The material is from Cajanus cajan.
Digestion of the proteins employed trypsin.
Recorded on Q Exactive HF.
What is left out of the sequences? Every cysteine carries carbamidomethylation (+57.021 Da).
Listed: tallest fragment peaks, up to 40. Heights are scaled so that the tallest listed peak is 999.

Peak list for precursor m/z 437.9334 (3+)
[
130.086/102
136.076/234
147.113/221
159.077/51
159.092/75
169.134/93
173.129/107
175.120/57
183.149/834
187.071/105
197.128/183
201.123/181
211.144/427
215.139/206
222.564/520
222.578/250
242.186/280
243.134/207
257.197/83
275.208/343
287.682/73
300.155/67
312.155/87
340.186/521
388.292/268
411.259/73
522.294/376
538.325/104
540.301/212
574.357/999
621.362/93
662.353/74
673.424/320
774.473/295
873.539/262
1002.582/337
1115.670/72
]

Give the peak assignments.
y1-NH3: 130.086
y1: 147.113
int(GE-CO): 159.077
a2: 169.134
int(VT-CO): 173.129
int(PI-CO): 183.149
int(GE): 187.071
b2: 197.128
int(VT): 201.123
int(PI): 211.144
int(IE-CO): 215.139
int(LK): 242.186
int(IE): 243.134
y2-H2O: 257.197
y2: 275.208
y5++: 287.682
int(GEL): 300.155
int(PIE): 340.186
y3: 388.292
b5: 538.325
int(PIEVT): 540.301
y5: 574.357
b6-H2O: 621.362
y6: 673.424
y7: 774.473
y8: 873.539
y9: 1002.582
y10: 1115.670

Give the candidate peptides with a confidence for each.
VPIEVTVGELKK
ID confidence: very high, 99%
Not ruled out: none

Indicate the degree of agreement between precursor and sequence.
theoretical_mz=437.9343; error=-2.0 ppm.

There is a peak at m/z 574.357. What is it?
m/z 574.357, ion y5, the last 5 residues (GELKK), charge 1+.

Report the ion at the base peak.
m/z 574.357, ion y5, the last 5 residues (GELKK), charge 1+.